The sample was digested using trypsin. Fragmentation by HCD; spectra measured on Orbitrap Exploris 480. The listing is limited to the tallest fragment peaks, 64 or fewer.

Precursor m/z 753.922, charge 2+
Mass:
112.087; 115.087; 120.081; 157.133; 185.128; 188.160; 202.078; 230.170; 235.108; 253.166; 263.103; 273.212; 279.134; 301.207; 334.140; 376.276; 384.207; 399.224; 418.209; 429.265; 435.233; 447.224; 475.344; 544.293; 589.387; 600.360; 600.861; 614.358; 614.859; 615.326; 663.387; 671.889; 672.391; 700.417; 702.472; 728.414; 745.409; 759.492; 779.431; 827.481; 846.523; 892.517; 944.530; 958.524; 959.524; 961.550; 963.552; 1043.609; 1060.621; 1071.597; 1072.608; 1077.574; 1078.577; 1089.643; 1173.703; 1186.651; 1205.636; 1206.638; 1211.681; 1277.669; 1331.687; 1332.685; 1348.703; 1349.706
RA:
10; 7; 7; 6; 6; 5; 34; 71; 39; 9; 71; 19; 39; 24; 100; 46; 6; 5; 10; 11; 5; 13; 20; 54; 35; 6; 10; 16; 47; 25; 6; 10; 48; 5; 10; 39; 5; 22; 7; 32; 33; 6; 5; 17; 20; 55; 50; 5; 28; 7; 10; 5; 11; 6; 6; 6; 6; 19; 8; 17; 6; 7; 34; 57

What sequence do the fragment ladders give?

Precursor record: m/z 753.922 | charge 2+ | neutral mass 1505.829 Da.

y series from the C-terminal end, starting value H2O + H+ (19.018):
y1 376.276: +357.258 = K(+229.16)
y2 475.344: +99.068 = V
y3 589.387: +114.043 = N
y4 702.472: +113.085 = L/I
y5 759.492: +57.020 = G
y6 846.523: +87.031 = S
y7 961.550: +115.027 = D
y8 1060.621: +99.071 = V
y9 1173.703: +113.082 = L/I
Delta mass, final y ion to intact peptide (MH+): 333.13 = possibly F + W, or M(+15.99) + W

b ions read from the N-terminal end; the starting point is a proton (1.007):
b2 263.103: +262.096 = possibly D + F, or M + M
b3 334.140: +71.037 = A
b4 447.224: +113.084 = L/I

Result: <gap 262.096>ALVDSGLNVK[+229.1629], incomplete where a mass is shown. Any L could be I.

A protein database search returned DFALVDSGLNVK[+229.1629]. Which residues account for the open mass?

262.096 = DF (calculated 262.095)
Peptide mass: 1505.829 Da (calculated).

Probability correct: 0.99
Ions assigned: 120.08 imm. F, 230.17 cleaved tag, 235.11 a(2), 263.10 b(2), 334.14 b(3), 376.28 y(1), 399.22 internal ALVD, 447.22 b(4), 475.34 y(2), 589.39 y(3), 614.36 y(10)-NH3 2+, 702.47 y(4), 745.41 precursor-NH3 2+, 759.49 y(5), 846.52 y(6), 944.53 y(7)-NH3, 961.55 y(7), 1060.62 y(8), 1173.70 y(9)